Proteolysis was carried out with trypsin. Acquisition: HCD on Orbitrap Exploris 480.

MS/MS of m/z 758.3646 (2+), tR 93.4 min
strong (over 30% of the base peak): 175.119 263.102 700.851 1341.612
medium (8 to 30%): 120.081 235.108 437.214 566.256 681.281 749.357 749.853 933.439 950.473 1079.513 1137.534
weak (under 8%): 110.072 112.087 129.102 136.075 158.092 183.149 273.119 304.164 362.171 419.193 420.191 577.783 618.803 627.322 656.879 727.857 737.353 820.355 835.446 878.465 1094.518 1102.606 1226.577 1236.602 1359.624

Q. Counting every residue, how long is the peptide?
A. 12 residues.

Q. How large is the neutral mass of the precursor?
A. 1514.715 Da, the result of (m/z minus 1.00728) times 2.

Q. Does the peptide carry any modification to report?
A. No reportable modification.

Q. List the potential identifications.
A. DFVGFLRDEFDR
Assignment confidence: 99%

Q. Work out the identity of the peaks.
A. 700.85 [y11++]; 175.12 [y1+]; 1341.61 [b11+]; 263.10 [b2+]; 1137.53 [y9-NH3+]; 566.26 [b5+]; 235.11 [a2+]; 749.85 [prec-NH3++]; 950.47 [b8+]; 120.08 [imm F]; 437.21 [y3+]; 1079.51 [b9+]; 933.44 [b8-NH3+]; 749.36 [prec-H2O++]; 681.28 [y5+]; 419.19 [b4+]; 1226.58 [b10+]; 835.45 [b7+]; 112.09 [imm R-NH3]; 1236.60 [y10-NH3+]; 820.36 [y6-NH3+]; 362.17 [b3+]; 627.32 [y10++]; 618.80 [y10-NH3++]; 577.78 [y9++]; 158.09 [y1-NH3+]; 273.12 [y2-NH3+]; 304.16 [internal FVG]; 420.19 [y3-NH3+]